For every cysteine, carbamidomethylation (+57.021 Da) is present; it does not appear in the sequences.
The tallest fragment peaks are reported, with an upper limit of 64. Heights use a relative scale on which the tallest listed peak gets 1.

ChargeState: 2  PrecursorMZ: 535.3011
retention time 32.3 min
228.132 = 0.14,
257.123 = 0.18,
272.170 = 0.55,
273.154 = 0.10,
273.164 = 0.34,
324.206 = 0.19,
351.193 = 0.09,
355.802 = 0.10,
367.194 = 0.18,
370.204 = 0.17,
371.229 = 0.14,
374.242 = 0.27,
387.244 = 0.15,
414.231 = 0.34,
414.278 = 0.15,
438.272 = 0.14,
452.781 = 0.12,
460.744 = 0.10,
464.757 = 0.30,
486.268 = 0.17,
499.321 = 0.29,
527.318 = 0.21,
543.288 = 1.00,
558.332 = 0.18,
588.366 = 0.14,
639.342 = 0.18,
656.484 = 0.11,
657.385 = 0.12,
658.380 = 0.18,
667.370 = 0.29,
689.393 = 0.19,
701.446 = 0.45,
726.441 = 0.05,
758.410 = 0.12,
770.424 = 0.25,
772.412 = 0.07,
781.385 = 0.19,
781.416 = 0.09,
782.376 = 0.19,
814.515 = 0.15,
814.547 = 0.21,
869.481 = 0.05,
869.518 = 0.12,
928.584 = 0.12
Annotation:
y2 +PR	272.170
y4 +VD	486.268
y5 +G	543.288
y7 +NL	770.424
y8 +V	869.481
b4	414.231
b5 +L	527.318
y6-NH3	639.342
b8-NH3	781.416
a5	499.321
Sequence: ISVNLGVDPR 99%
Molecular formula: C46H80N14O15
Calculated monoisotopic mass: 1068.5928 Da
Cleavages seen: 6 of 9
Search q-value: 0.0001
Protein match: Large ribosomal subunit protein uL1 (rplA, B8H0P3)
Organism: Caulobacter vibrioides

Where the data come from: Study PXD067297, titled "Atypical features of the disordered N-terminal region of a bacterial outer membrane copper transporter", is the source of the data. Taxon: Caulobacter vibrioides NA1000. Conditions of this sample: strain: NA1000; medium: PYE. For digestion, trypsin was used. Data were collected on timsTOF Pro.